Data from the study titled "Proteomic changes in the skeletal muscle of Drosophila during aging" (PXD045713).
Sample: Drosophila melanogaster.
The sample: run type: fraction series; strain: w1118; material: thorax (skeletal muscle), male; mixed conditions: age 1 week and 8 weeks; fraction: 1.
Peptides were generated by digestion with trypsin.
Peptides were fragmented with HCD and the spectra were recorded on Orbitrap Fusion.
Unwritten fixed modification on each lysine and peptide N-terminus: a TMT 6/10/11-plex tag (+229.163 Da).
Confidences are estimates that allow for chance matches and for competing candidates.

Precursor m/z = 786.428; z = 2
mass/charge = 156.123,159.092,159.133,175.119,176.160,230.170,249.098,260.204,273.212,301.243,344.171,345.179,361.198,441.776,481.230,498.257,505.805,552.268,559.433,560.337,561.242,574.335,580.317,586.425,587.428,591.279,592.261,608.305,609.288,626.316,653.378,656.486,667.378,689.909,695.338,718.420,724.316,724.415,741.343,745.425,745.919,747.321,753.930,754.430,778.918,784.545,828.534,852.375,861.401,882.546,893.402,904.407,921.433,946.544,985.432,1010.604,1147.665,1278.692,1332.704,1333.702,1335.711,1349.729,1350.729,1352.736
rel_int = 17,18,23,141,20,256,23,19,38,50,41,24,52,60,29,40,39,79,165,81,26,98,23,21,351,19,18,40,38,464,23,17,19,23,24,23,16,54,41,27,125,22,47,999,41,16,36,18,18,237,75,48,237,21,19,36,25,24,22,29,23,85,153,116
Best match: KPM[+15.9949]DQHWR [0.99]
Theoretical neutral mass: 1570.8444 Da | Explained intensity: 65% | Backbone bonds with an ion: 6 of 7 | Observed mass: 1570.841 Da | Residues whose order the peaks leave open: P2-M3
Explained peaks:
- y1, 175.119
- y2, 361.198
- y3, 498.257
- y4, 626.316
- y5, 741.343
- y7, 985.432
- b1, 587.428
- b4, 946.544
- y2-NH3, 344.171
- y3-NH3, 481.230
- y4-H2O, 608.305
- y4-NH3, 609.288
- y5-NH3, 724.316
- y7-CH4SO, 921.433
- b4-CH4SO, 882.546
- b5-CH4SO, 1010.604
- b6-CH4SO, 1147.665
- a1, 559.433
- a2, 656.486
- precursor-CH4SO^2+, 754.430
- immonium W, 159.092
- intact tag, 230.170